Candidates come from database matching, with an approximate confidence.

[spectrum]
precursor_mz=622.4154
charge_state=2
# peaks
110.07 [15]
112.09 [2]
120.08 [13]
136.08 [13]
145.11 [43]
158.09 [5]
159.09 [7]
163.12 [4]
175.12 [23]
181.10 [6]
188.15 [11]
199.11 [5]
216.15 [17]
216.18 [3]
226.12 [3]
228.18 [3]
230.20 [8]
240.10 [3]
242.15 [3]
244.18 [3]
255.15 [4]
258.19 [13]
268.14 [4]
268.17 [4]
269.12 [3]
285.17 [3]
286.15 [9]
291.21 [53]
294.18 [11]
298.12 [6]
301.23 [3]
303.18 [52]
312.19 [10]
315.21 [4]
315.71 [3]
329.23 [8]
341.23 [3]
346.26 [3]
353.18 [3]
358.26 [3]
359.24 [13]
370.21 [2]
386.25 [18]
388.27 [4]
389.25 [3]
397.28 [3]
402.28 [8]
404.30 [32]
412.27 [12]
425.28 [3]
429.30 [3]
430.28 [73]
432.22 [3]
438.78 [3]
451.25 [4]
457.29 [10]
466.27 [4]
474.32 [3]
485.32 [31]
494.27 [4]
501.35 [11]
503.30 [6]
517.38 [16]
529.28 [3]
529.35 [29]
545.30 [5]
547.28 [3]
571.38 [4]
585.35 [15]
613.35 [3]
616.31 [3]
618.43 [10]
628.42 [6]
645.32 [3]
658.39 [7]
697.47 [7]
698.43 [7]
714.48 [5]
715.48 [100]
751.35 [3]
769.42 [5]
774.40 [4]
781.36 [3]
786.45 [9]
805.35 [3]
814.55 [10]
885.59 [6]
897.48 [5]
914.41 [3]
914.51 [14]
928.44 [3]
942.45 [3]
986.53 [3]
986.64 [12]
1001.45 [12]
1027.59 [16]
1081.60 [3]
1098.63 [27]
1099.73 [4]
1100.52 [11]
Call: (+144.10)-ITAVPTLLK(+144.10)
Assignment confidence: 0.99
Mods: an iTRAQ 4-plex tag on the N-terminus and an iTRAQ 4-plex tag on K9 | Chemical formula: C53[13C]6H106N12[15N]2O14 | Calculated mass: 1242.8155 Da | Intensity explained: 47% | Bonds covered: 8 of 8 | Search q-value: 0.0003 | Protein: Thioredoxin domain-containing protein 17 (Txndc17, Q9CQM5) | Residues: 90-98 | Species: Mus musculus | Neutral mass: 1242.816 Da | Order taken from the database: none
Fragment matches: 291.21 y1, 404.30 y2, 517.38 y3, 618.43 y4, 715.48 y5, 814.55 y6, 885.59 y7, 986.64 y8, 258.19 b1, 359.24 b2, 430.28 b3, 529.35 b4, 697.47 y5-H2O, 341.23 b2-H2O, 412.27 b3-H2O, 230.20 a1, 402.28 a3, 501.35 a4, 268.17 internal-AVP, 294.18 internal-PTL-H2O, 312.19 internal-PTL, 425.28 internal-PTLL, 145.11 intact tag

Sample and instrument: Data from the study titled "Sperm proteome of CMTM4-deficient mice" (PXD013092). Sampled organism(s): Mus musculus. The sample: material: sperm; itraq mix: Cmtm4 knockout and wild type. Cleavage enzyme: trypsin. Spectra from Q Exactive.